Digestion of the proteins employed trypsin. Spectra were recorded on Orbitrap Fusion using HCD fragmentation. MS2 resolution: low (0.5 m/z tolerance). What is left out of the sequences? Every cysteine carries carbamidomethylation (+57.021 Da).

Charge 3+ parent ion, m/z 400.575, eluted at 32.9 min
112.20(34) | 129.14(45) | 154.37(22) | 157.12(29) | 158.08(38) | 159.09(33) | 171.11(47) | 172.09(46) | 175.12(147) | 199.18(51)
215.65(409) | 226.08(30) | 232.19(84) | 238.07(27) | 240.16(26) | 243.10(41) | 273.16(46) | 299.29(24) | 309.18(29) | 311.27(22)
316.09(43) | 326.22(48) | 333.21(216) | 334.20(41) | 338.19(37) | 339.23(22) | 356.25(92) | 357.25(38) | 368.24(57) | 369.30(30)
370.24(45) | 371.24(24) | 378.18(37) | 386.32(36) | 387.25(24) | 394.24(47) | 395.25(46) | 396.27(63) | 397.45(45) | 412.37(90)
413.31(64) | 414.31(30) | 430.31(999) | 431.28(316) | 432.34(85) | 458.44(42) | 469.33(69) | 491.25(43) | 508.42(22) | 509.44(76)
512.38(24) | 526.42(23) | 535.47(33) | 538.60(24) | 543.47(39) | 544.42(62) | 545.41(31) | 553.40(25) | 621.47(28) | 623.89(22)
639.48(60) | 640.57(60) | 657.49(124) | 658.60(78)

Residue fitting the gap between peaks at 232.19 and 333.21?
The step is 101.02; threonine (T) has residue mass 101.05 and matches it.

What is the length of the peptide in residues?
11 residues long.

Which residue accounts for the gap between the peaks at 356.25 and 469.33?
The interval measures 113.08 and matches leucine or isoleucine (L/I), residue mass 113.08.

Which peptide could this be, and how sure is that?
{"NKIISTIPTGR": "confident, 99%"}

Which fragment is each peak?
175.12 is y1+; 232.19 is y2+; 333.21 is y3+; 430.31 is y4+; 215.65 is y4++; 243.10 is b2+; 356.25 is b3+; 469.33 is b4+; 657.49 is b6+; 431.28 is y4+ isotope

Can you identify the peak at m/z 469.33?
That peak, m/z 469.33, is b4+: the first 4 residues (NKII), charge 1+.

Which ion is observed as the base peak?
The ion at m/z 430.31 is y4+, corresponding to the last 4 residues (PTGR), charge 1+.

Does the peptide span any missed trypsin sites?
Yes, 1; the enzyme did not cut after K2.

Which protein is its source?
Acetoacetyl-CoA reductase (phaB, Q9API9), residues 196 to 206 (not unique: other genes encoding it, 1).